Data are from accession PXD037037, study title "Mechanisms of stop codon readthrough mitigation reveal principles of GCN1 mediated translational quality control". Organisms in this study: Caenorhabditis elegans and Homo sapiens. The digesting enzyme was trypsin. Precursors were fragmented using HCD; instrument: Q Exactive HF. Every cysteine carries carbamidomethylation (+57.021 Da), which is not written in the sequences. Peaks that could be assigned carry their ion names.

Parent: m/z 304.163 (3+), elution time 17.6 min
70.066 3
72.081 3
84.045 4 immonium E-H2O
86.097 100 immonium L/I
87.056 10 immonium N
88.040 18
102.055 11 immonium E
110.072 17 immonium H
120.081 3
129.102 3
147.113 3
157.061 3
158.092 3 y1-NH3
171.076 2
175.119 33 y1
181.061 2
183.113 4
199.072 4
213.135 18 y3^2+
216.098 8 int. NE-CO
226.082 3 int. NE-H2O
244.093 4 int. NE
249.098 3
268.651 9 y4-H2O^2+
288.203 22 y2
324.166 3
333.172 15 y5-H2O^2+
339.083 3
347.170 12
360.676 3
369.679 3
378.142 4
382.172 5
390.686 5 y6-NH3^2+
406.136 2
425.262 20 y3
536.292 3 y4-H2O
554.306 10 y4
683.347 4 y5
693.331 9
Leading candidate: LNEEHLR
ID confidence: 99%
Mods: none
Explained intensity: 76%
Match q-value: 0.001
Source protein: Myosin regulatory light chain (mlc-4, Q09510)
Observed mass: 909.467 Da